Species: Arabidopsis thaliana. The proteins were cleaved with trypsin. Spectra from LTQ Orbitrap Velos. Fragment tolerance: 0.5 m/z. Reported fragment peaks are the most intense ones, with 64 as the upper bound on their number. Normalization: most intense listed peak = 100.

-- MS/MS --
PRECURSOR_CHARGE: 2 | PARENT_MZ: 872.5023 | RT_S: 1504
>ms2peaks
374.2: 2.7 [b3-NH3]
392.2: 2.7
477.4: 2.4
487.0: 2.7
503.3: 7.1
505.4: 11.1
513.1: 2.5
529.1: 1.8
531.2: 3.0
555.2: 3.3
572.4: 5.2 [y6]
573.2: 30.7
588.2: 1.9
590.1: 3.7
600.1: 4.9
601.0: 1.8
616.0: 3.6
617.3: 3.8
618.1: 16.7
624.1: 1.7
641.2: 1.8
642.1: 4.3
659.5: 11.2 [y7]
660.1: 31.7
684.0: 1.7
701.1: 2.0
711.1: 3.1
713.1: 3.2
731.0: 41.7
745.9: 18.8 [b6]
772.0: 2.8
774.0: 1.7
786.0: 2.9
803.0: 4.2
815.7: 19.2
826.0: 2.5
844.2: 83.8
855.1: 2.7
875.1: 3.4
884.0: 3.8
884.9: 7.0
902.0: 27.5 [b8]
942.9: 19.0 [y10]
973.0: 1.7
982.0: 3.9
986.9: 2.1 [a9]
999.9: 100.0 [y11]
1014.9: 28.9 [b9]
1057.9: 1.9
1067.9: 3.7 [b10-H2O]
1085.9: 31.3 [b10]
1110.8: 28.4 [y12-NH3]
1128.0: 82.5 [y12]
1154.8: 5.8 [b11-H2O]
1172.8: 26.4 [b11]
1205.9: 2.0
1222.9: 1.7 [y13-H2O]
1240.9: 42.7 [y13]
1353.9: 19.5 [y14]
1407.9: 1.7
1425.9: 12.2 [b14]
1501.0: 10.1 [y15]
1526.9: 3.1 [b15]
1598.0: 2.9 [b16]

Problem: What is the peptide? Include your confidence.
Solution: DKFLLQGVIASPGVTAK - 0.99

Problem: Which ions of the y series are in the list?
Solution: y6, y7, y10, y11, y12, y13, y14 and y15.